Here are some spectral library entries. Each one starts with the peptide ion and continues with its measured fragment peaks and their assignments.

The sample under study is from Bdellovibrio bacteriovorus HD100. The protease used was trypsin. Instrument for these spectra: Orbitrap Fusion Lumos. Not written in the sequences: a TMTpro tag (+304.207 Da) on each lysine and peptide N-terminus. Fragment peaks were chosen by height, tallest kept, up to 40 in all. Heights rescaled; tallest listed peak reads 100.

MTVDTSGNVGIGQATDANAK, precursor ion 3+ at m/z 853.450
1545.681 : 14%
1379.714 : 15% <b11>
1349.741 : 16% <y11>
1266.627 : 38% <b10>
1209.604 : 30% <b9>
1180.626 : 14%
1179.642 : 23% <y9>
1110.542 : 66% <b8>
1033.454 : 14%
996.494 : 22% <b7>
994.549 : 35% <y7>
939.473 : 21% <b6>
923.511 : 59% <y6>
870.397 : 19%
844.940 : 14% <y15-H2O++>
822.460 : 62% <y5>
751.396 : 73% <b4>
707.436 : 51% <y4>
655.409 : 13%
636.394 : 49% <y3>
634.320 : 16%
633.818 : 14%
625.306 : 30%
605.308 : 52%
581.255 : 23%
555.773 : 13%
546.744 : 15%
537.302 : 26% <b2>
522.356 : 59% <y2>
508.343 : 26%
489.748 : 27%
461.237 : 37%
452.232 : 17%
451.319 : 100% <y1>
436.256 : 24% <b1>
426.726 : 12%
388.289 : 12%
305.214 : 25% <cleaved tag>
226.833 : 16%
226.817 : 64%
Conf.: near certain